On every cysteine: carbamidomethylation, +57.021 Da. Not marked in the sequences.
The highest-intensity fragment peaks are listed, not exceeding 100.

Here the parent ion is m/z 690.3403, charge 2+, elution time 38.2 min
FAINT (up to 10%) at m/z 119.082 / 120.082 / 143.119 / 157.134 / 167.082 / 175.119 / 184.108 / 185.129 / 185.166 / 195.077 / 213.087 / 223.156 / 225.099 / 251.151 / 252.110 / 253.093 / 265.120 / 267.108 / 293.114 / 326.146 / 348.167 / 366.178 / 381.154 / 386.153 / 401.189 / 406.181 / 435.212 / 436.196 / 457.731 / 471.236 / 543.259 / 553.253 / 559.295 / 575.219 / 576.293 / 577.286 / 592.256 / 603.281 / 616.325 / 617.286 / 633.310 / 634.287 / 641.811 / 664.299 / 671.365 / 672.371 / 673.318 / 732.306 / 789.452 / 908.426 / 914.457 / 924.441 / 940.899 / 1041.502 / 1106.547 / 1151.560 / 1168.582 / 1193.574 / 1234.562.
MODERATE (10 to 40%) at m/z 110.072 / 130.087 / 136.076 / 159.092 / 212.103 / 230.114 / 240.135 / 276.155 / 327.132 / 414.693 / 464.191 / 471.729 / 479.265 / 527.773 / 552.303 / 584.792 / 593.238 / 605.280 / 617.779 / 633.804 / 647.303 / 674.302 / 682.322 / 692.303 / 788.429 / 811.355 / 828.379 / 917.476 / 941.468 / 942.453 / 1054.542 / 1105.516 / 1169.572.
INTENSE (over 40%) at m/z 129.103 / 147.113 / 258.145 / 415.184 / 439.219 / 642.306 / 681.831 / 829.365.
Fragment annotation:
439.219	y3
147.113	y1
129.103	y1-H2O
258.145	y2-H2O
681.831	precursor-NH3(2+)
584.792	y9(2+)
917.476	y7
276.155	y2
414.693	b7(2+)
130.087	y1-NH3
110.072	imm H
1054.542	y8
552.303	y4
788.429	y6
212.103	b2
828.379	b7
136.076	imm Y
527.773	y8(2+)
811.355	b7-NH3
479.265	int(EVHI)
674.302	b6-NH3
941.468	b8
223.156	int(HI-CO)
366.178	int(HEV)
633.310	y10-NH3(2+)
406.181	b7-NH3(2+)
293.114	int(YE)
195.077	b2-NH3
673.318	b6-H2O
251.151	int(HI)
1151.560	y9-NH3
1168.582	y9
326.146	b3
381.154	int(NHE)
543.259	int(HIYE)
184.108	a2
617.286	b10(2+)
348.167	int(HEV-H2O)
641.811	y10(2+)
592.256	b5
471.236	b8(2+)
575.219	b5-NH3
252.110	int(NH)
265.120	int(YE-CO)
267.108	int(HE)
924.441	b8-NH3
Interpretation: PNNHEVHIYEK, very strong, 99%
Calculated mass: 1378.6630 Da
Bond coverage: 9 of 10
Protein: Actin-related protein 2/3 complex subunit 1B (ARPC1B, O15143)
Residues: 27-37
Precursor neutral mass: 1378.666 Da

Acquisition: Organism of origin: Homo sapiens. Precursors were fragmented using HCD.